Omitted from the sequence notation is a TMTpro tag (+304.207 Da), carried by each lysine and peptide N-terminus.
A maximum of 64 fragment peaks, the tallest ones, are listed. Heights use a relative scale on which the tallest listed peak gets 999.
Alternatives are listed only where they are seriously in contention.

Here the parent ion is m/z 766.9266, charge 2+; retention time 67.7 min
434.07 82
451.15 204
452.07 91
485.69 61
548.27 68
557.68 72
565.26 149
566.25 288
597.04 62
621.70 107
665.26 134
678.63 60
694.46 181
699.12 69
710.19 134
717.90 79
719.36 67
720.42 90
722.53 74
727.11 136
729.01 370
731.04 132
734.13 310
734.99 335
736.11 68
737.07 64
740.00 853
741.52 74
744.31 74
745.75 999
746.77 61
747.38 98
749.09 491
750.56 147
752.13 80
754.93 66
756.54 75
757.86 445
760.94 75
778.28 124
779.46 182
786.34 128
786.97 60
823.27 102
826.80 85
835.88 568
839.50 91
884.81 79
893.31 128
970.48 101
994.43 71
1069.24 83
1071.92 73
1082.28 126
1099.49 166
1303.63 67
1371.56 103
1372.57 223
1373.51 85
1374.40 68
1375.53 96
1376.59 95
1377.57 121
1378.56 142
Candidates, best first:
1. EYIEENK [75%]
Measured neutral mass: 1531.839 Da
Annotated peaks: 757.86: parent-H2O++; 451.15: y1; 694.46: y3; 1099.49: y6; 565.26: y2; 710.19: b3; 1082.28: b6; 823.27: y4; 839.50: b4; 434.07: b1; 548.27: y2-NH3; 597.04: b2

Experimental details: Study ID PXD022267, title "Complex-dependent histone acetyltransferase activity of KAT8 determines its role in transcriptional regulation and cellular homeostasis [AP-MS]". Sample from Homo sapiens. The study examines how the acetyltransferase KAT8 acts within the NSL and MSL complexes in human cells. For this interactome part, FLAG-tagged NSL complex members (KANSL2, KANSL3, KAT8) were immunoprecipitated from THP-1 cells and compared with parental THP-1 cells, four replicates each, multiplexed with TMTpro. Enzyme used for proteolysis: trypsin. Acquired on Orbitrap Fusion Lumos with CID. MS2 resolution: low (0.5 m/z tolerance).